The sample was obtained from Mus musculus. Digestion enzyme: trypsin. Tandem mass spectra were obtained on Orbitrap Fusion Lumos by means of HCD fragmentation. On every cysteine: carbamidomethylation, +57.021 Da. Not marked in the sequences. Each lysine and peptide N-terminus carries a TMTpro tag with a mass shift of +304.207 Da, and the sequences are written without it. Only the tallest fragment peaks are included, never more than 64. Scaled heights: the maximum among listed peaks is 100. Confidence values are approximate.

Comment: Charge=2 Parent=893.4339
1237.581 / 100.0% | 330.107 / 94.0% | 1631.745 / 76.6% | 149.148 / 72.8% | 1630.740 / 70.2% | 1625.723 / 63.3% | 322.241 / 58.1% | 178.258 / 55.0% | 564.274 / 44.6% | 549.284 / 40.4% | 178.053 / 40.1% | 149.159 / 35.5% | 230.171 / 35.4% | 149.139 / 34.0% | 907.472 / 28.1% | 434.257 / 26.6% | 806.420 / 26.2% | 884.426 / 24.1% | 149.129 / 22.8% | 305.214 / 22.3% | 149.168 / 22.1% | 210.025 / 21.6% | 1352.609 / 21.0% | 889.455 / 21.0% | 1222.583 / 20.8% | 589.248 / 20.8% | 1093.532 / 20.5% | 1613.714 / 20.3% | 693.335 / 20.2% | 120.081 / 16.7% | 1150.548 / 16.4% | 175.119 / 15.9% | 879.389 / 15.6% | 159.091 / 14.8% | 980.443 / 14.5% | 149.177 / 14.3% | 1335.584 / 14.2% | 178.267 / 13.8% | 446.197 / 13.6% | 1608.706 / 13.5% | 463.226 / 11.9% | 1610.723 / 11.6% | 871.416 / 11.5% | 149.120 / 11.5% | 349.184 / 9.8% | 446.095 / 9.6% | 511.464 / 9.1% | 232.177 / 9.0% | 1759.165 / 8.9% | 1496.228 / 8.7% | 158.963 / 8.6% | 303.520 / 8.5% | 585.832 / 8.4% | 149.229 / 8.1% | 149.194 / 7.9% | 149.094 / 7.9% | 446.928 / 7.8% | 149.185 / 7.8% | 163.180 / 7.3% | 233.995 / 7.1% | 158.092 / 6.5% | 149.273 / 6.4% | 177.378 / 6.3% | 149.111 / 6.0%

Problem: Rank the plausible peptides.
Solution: EDSGITWETNSSR
How sure: 0.99

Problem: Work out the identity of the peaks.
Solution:
175.119: y1
349.184: y3
463.226: y4
564.274: y5
879.389: y7
980.443: y8
1150.548: y10
1237.581: y11
1352.609: y12
434.257: b1
549.284: b2
693.335: b4
806.420: b5
907.472: b6
1222.583: b8
158.092: y1-NH3
446.197: y4-NH3
1335.584: y12-NH3
889.455: b6-H2O
884.426: precursor-H2O++
159.091: imm. W
305.214: whole tag

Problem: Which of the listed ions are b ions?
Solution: b1, b2, b4, b5, b6 and b8.

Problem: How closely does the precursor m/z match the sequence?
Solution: The expected m/z is 893.4324, making the error +1.7 ppm.

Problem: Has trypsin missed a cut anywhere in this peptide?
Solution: None present.

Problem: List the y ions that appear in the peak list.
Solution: y1, y3, y4, y5, y7, y8, y10, y11 and y12.